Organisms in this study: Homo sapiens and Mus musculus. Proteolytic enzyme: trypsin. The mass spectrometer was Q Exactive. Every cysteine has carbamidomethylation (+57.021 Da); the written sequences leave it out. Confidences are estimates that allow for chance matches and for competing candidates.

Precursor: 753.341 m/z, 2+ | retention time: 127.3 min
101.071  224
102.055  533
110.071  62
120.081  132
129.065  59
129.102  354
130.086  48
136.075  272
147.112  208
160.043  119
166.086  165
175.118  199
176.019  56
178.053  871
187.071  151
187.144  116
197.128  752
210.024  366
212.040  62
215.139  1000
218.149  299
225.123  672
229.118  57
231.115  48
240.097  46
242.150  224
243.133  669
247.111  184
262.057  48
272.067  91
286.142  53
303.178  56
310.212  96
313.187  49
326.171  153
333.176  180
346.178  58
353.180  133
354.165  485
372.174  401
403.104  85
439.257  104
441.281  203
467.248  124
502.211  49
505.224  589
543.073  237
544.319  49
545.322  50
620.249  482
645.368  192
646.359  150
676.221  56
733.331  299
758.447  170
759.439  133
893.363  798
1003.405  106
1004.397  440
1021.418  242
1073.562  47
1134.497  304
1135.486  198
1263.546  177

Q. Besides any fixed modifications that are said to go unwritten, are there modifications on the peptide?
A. No modifications to list.

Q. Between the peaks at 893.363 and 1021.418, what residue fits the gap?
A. The peaks are 128.055 apart, matching glutamine (Q) with residue mass 128.059.

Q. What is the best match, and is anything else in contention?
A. ELELQCLDGDDAK
Conf.: confident, 99%
Alternative assignments: none

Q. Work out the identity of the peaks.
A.
101.071  Imm-Q
102.055  a1
129.102  y1-H2O
130.086  y1-NH3
147.112  y1
187.071  int. DA
215.139  a2
218.149  y2
225.123  b2-H2O
229.118  int. LD
242.150  int. LQ
243.133  b2
333.176  y3
354.165  b3-H2O
372.174  b3
467.248  b4-H2O
502.211  y9-H2O(2+)
505.224  y5
620.249  y6
733.331  y7
893.363  y8
1003.405  y9-H2O
1004.397  y9-NH3
1021.418  y9
1134.497  y10
1263.546  y11

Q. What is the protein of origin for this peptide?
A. Band 3 anion transport protein (Slc4a1, P04919, Mus musculus), residues 898 to 910.

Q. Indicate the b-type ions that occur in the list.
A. b2 and b3.

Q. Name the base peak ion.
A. The signal at m/z 215.139 corresponds to a2, namely the first 2 residues (EL), charge 1+, minus CO.

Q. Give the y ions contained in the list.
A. y1, y2, y3, y5, y6, y7, y8, y9, y10 and y11.